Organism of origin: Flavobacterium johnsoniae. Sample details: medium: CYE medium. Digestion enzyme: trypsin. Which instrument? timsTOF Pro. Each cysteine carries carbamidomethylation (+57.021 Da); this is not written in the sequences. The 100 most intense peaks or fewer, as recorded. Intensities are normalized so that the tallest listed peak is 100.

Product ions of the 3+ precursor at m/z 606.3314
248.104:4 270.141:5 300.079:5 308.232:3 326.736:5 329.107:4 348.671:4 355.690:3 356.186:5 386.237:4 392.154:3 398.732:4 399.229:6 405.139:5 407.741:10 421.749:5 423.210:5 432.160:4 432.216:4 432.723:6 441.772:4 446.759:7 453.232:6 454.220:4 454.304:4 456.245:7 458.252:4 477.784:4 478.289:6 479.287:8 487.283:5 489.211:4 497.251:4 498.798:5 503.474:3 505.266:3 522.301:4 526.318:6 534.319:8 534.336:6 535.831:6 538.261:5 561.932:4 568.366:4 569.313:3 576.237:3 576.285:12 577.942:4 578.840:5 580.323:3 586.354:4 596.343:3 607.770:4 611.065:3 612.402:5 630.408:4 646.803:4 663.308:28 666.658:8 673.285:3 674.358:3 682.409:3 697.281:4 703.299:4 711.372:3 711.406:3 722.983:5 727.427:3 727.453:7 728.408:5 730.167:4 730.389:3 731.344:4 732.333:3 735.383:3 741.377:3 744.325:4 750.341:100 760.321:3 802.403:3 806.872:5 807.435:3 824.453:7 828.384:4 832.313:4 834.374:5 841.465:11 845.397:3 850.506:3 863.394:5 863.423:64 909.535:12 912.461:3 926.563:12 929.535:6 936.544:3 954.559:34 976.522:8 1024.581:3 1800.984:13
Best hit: KKELNDLLLSSADGWK, probability 0.99
PTMs: none
Theoretical neutral mass: 1815.9731 Da
Error: -0.4 ppm
Matched intensity: 49%
Backbone bonds with an ion: 7 of 15
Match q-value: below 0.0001
Source protein: DUF4302 domain-containing protein (SAMN05444388_11094, A0A1M5SQK9)
Organism: Flavobacterium johnsoniae
Order not shown by the fragments: K1-E3, L4-D6, A12-K16
Ions assigned:
355.69 → b6-H2O++
356.19 → b6-NH3++
386.24 → b3
423.21 → y8-H2O++
432.22 → y8++
456.25 → LNDL internal
477.78 → b8++
534.32 → b9++
576.29 → y5
596.34 → b5-NH3
663.31 → y6
711.37 → b6-NH3
728.41 → b6
732.33 → y7-H2O
750.34 → y7
824.45 → b7-NH3
841.47 → b7
845.40 → y8-H2O
863.42 → y8
926.56 → a8
936.54 → b8-H2O
954.56 → b8
976.52 → y9